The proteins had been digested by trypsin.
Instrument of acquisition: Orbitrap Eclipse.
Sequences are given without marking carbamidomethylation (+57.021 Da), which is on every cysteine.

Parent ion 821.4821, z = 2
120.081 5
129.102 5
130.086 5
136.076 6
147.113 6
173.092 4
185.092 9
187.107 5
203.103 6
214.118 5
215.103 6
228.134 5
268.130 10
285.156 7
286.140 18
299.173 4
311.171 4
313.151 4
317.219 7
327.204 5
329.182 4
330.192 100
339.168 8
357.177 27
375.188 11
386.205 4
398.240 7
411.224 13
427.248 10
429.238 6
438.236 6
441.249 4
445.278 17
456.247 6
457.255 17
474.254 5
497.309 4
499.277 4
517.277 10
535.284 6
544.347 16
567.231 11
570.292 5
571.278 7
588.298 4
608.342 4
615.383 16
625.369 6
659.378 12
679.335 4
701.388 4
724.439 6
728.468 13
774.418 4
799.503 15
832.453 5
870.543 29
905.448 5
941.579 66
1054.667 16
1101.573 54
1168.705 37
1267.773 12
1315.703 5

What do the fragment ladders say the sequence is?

The precursor has m/z 821.4821 and charge 2+, which gives a neutral mass of 1640.950 Da.

y ladder, starting at 19.018 for water plus a proton, read from the C-terminus:
y1 147.113: +128.095 = K
y3 317.219: +170.106 = a gap, perhaps A + V, or G + L/I
y4 445.278: +128.059 = Q
y5 544.347: +99.069 = V
y6 615.383: +71.036 = A
y7 728.468: +113.085 = L/I
y8 799.503: +71.035 = A
y9 870.543: +71.040 = A
y10 941.579: +71.036 = A
y11 1054.667: +113.088 = L/I
y12 1168.705: +114.038 = N
y13 1267.773: +99.068 = V
Intact peptide (MH+) less the final y ion: 374.18 = a stretch that the mass alone does not identify

Beginning at a proton (1.007), read the b ions from the N-terminus:
b2 203.103: +202.096 = a gap, perhaps A + M, or T + T
b4 375.188: +172.085 = a gap, perhaps A + T
b5 474.254: +99.066 = V
b6 588.298: +114.044 = N
b7 701.388: +113.090 = L/I

So far the sequence reads <gap 202.096><gap 172.085>VNLAAALAVQ<gap 170.106>K, with masses in place of the unread parts. Any L could be I.

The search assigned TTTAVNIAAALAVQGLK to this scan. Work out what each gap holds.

- TT: calculated 202.095, observed 202.096
- TA: calculated 172.085, observed 172.085
- GL: calculated 170.106, observed 170.106
Total: 1640.946 Da calculated, 1640.950 Da from the precursor.

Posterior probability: 0.99
Assignments: y1-H2O 129.102; y1-NH3 130.086; y1 147.113; int. TA 173.092; b2-H2O 185.092; b2 203.103; int. VN 214.118; int. NI 228.134; int. AVN 285.156; b3-H2O 286.140; int. NIA 299.173; y3 317.219; int. VNI 327.204; b4-H2O 357.177; b4 375.188; int. TAVN 386.205; int. AVNI 398.240; y4 445.278; b5-H2O 456.247; b5 474.254; y5 544.347; b6-H2O 570.292; b6-NH3 571.278; b6 588.298; y6 615.383; b7 701.388; y7 728.468; y8 799.503; y9 870.543; y10 941.579; y11 1054.667; y12 1168.705; y13 1267.773